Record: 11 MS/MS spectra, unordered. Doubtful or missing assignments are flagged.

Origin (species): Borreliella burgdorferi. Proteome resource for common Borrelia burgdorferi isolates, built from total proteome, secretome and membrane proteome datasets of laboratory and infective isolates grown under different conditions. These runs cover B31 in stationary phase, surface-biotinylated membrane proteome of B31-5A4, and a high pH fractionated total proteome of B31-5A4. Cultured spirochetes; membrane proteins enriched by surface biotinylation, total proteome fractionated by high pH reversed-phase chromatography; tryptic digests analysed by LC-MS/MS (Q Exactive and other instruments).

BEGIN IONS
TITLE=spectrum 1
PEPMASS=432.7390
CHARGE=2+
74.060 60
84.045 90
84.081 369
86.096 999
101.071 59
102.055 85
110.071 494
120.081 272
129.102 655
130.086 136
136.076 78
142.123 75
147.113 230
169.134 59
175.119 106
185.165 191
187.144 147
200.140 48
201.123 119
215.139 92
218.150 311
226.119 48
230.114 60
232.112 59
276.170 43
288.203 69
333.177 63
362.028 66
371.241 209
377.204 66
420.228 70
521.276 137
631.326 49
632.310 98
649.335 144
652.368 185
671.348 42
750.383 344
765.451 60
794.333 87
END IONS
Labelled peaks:
y1: 147.113
y3: 420.228
y4: 521.276
y5: 649.335
y6: 750.383
b2: 215.139
y1-H2O: 129.102
y1-NH3: 130.086
y5-H2O: 631.326
y5-NH3: 632.310
a2: 187.144
imm. T: 74.060
imm. Q-NH3: 84.045
imm. K-NH3: 84.081
imm. L/I: 86.096
imm. Q: 101.071
First choice: ITQTC(+57.02)IK selected as M+1
Match probability: 99%
Modified residues: carbamidomethylation on C5 | Elemental formula: C36H66N10O12S | Monoisotopic mass: 862.4582 Da | Measured neutral mass: 863.463 Da (M+1 peak)

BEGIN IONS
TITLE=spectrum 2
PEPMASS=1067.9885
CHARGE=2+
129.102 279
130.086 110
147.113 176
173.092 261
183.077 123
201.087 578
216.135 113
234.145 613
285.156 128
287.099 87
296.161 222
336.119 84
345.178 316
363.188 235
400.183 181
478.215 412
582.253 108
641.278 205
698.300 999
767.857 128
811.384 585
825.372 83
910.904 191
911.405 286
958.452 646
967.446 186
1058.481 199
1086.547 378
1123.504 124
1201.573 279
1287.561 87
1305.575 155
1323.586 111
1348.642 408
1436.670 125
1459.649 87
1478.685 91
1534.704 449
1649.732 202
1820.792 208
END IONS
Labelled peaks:
y1: 147.113
y2: 234.145
y3: 363.188
y4: 478.215
y5: 641.278
y6: 698.300
y7: 811.384
y8: 958.452
y9: 1086.547
y10: 1201.573
y11: 1348.642
y13: 1534.704
y13(2+): 767.857
y14: 1649.732
y14(2+): 825.372
y16: 1820.792
y16(2+): 910.904
y17(2+): 967.446
b2: 201.087
b12: 1323.586
b13: 1436.670
y1-H2O: 129.102
y1-NH3: 130.086
y2-H2O: 216.135
y3-H2O: 345.178
b2-H2O: 183.077
b3-H2O: 296.161
b6-H2O: 582.253
b12-H2O: 1305.575
a2: 173.092
p-H2O(2+): 1058.481
LGN internal: 285.156
GND internal: 287.099
GYD internal: 336.119
LGND internal: 400.183
y16(2+) isotope: 911.405
First choice: EALGNDGEFN(+0.98)KFLGYDESK selected as M+1
Match probability: 99%
Modified residues: deamidation on N10 | Elemental formula: C94H136N22O35 | Monoisotopic mass: 2132.9538 Da | Measured neutral mass: 2133.962 Da (M+1 peak)

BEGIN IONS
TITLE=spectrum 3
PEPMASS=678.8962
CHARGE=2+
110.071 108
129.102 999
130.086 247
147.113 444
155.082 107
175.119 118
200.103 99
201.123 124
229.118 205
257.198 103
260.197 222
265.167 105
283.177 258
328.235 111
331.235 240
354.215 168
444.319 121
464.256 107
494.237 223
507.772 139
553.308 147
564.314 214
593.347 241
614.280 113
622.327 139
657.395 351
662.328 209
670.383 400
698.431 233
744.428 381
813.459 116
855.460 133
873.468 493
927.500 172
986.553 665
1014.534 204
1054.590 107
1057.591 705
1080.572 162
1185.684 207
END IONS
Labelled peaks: no assignments
First choice: no peptide assigned
Measured neutral mass: 1355.778 Da

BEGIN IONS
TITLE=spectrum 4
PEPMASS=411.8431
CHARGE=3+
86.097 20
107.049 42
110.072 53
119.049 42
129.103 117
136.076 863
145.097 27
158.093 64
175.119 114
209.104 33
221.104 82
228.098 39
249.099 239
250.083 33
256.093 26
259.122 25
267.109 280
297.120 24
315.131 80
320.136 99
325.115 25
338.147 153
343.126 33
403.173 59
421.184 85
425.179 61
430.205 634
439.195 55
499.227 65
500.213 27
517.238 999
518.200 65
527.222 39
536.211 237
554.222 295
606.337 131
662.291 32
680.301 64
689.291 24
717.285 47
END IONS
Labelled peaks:
y1: 175.119
b2: 249.099
b3: 320.136
b4: 421.184
b5: 536.211
y1-NH3: 158.093
y4-H2O: 430.205
y5-H2O: 517.238
y5-H2O(2+): 259.122
y6-H2O: 680.301
b4-H2O: 403.173
b5-H2O: 518.200
a2: 221.104
HA internal: 209.104
HATD internal: 425.179
imm. H: 110.072
imm. Y: 136.076
First choice: (-18.01)-EHATDYSN(+0.98)ASR
Match probability: 98%
Modified residues: cyclisation to pyroglutamate on the N-terminus and deamidation on N8 | Elemental formula: C50H72N16O21 | Monoisotopic mass: 1232.5058 Da | Measured neutral mass: 1232.507 Da

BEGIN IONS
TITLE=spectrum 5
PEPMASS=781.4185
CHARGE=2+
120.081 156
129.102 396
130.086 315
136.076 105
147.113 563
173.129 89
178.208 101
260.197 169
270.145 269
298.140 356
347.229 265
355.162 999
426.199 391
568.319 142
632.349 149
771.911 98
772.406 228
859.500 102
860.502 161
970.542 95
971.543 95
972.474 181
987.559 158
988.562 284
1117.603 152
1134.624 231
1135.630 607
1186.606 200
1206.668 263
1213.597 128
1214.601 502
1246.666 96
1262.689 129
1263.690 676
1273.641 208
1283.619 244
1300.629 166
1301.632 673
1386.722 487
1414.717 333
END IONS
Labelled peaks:
y1: 147.113
y2: 260.197
y3: 347.229
y7: 860.502
y8: 988.562
y9: 1135.630
y9(2+): 568.319
y10: 1206.668
y11: 1263.690
y11(2+): 632.349
y1-H2O: 129.102
y1-NH3: 130.086
y8-H2O: 970.542
y8-NH3: 971.543
y9-H2O: 1117.603
y11-NH3: 1246.666
imm. F: 120.081
First choice: ANLGAFQN(+0.98)RLESIK
Match probability: 70%
Alternatives: ANLGAFQ(+0.98)NRLESIK (prob. 20%); ANLGAFQNRLESIK selected as M+1 (prob. 5%)
Measured neutral mass: 1560.822 Da

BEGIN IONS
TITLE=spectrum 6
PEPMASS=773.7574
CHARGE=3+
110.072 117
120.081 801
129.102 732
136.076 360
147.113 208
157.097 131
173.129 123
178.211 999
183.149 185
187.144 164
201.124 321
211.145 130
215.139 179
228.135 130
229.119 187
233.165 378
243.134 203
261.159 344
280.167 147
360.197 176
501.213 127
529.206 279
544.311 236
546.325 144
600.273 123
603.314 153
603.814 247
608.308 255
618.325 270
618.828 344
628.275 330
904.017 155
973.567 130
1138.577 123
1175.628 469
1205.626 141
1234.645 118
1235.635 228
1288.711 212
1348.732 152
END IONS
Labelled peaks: no assignments
First choice: not identified
Measured neutral mass: 2318.250 Da

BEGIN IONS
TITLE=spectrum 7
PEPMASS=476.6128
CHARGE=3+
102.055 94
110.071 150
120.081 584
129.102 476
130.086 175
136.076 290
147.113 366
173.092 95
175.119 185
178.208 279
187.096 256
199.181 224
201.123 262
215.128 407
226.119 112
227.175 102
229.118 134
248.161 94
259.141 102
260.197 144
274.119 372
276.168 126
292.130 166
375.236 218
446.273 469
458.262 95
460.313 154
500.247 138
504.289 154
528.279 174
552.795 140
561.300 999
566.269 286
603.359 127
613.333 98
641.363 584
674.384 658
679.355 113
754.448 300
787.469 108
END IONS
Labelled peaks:
y1: 175.119
y2: 276.168
y3: 375.236
y4: 446.273
y5: 561.300
y6: 674.384
y7: 787.469
b5: 528.279
b6: 641.363
b7: 754.448
y2-NH3: 259.141
y4-NH3(2+): 215.128
b2-H2O: 226.119
LL-CO internal: 199.181
VT internal: 201.123
LL internal: 227.175
LD internal: 229.118
First choice: N(+0.98)KGVQLLLDAVTR
Match probability: 75%
Alternatives: NKGVQ(+0.98)LLLDAVTR (prob. 25%)
Same sequence; the site is what is uncertain.
Measured neutral mass: 1426.817 Da

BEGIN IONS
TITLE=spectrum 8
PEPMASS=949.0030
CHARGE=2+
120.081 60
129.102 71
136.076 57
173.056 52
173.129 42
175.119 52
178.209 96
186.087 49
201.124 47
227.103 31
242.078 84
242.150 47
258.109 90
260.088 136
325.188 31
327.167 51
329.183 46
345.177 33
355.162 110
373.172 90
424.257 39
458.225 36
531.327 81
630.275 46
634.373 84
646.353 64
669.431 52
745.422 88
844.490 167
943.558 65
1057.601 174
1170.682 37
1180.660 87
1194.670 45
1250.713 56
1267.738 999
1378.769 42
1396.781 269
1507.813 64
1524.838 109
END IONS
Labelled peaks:
y1: 175.119
y4: 531.327
y5: 646.353
y6: 745.422
y7: 844.490
y8: 943.558
y9: 1057.601
y10: 1170.682
y11: 1267.738
y11(2+): 634.373
y12: 1396.781
y11-NH3: 1250.713
y12-H2O: 1378.769
y13-H2O: 1507.813
SL-CO internal: 173.129
SL internal: 201.124
EP internal: 227.103
PIN internal: 325.188
PINV internal: 424.257
First choice: (+42.01)-ESLQ(+0.98)EPINVVVDEVKR
Match probability: 75%
Alternatives: (+42.01)-ESLQEPINVVVDEVKR selected as M+1 (prob. 15%)
Deamidation and a 13C precursor both add about 1 Da.
Measured neutral mass: 1895.991 Da

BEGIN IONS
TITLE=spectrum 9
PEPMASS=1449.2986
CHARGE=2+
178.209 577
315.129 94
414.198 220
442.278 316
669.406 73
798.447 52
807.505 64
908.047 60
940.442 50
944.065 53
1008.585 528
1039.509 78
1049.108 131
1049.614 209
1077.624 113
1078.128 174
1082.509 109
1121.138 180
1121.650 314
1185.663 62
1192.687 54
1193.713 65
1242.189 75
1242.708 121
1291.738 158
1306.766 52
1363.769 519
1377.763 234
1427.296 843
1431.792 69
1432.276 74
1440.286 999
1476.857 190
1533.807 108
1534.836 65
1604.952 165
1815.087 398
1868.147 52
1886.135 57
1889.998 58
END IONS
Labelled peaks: no assignments
First choice: no reliable match
Measured neutral mass: 2896.583 Da

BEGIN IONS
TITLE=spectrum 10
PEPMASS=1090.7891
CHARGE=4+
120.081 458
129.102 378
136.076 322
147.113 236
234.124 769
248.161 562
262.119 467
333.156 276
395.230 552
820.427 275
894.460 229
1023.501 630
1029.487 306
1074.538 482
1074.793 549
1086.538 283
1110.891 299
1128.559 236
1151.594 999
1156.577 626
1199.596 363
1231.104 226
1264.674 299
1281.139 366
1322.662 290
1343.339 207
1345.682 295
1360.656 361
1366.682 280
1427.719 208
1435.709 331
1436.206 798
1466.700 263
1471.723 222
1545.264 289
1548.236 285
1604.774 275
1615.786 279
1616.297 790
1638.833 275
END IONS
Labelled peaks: no assignments
First choice: none found
Measured neutral mass: 4359.127 Da

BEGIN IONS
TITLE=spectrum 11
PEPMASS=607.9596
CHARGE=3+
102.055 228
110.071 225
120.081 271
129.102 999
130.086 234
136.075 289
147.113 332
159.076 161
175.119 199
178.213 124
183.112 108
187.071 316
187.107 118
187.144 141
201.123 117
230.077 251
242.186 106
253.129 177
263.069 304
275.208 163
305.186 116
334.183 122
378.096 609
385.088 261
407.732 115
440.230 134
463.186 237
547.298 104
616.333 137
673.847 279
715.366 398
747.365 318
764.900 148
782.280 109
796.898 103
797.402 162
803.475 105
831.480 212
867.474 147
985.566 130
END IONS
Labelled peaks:
y1: 147.113
y2: 275.208
y7: 867.474
y10(2+): 616.333
y11(2+): 673.847
y12(2+): 747.365
y13(2+): 796.898
y1-H2O: 129.102
y1-NH3: 130.086
y7-CH4SO: 803.475
y12-CH4SO(2+): 715.366
y13-CH4SO(2+): 764.900
imm. E: 102.055
imm. H: 110.071
imm. F: 120.081
y13(2+) isotope: 797.402
First choice: (+42.01)-GEVM(+15.99)DLNHGQM(+15.99)FLKK selected as M+1
Match probability: 99%
Modified residues: acetylation on the N-terminus, oxidation on M4 and oxidation on M11 | Elemental formula: C78H125N21O25S2 | Monoisotopic mass: 1819.8597 Da | Measured neutral mass: 1820.857 Da (M+1 peak)